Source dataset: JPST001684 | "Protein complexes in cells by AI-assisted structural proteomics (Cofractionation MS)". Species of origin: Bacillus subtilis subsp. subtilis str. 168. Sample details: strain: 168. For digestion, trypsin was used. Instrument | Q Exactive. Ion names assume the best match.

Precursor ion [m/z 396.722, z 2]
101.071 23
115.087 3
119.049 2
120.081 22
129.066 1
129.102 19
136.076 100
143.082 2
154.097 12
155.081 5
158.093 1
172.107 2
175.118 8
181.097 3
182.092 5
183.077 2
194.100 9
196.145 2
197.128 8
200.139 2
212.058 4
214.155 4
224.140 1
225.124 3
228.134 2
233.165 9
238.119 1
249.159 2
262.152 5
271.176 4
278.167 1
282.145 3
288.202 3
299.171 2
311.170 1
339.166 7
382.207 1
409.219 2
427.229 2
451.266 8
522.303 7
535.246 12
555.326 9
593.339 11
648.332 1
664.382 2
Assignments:
  175.118 y1
  288.202 y2
  451.266 y3
  522.303 y4
  593.339 y5
  664.382 y6
  158.093 y1-17
  271.176 y2-17
  182.092 b2-18
  183.077 b2-17
  101.071 a1
  172.107 a2
  115.087 int. AA-28
  143.082 int. AA
  136.076 Y immonium
Peptide matches:
1. QAAAYIR: 99%
Modifications: none; Calculated monoisotopic mass: 791.4290 Da; Intensity explained: 53%; Measured neutral mass: 791.429 Da; Residues the ladder does not order: none